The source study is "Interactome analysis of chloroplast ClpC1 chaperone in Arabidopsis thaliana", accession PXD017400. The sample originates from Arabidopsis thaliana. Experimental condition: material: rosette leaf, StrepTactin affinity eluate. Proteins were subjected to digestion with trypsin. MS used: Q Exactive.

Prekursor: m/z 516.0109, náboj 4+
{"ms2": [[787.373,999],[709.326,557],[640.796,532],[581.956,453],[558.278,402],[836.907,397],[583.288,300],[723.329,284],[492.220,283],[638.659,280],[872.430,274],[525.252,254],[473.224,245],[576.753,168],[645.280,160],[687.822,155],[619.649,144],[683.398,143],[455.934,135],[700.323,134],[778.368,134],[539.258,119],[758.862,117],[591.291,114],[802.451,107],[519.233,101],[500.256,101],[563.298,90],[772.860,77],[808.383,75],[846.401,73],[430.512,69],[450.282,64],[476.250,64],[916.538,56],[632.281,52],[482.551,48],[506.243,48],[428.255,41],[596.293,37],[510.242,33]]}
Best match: FGLAVGVHN(deam)EEGRDEFRK (98%)
Formula: C90H137N27O29 | Precursor error: +3.4 ppm | Cleavages seen: 10 of 17 | Observed mass: 2060.014 Da | Stretches of unproven order: E10-E15, F16-K18
Fragment annotation: y3 at 450.282, y9²⁺ at 583.288, y10²⁺ at 640.796, y11²⁺ at 709.326, y11³⁺ at 473.224, y12²⁺ at 758.862, y12³⁺ at 506.243, y13²⁺ at 787.373, y13³⁺ at 525.252, y14²⁺ at 836.907, y14³⁺ at 558.278, y15²⁺ at 872.430, y15³⁺ at 581.956, y16³⁺ at 619.649, y17³⁺ at 638.659, y8-NH3²⁺ at 510.242, y10-NH3²⁺ at 632.281, y11-H2O²⁺ at 700.323, y13-H2O²⁺ at 778.368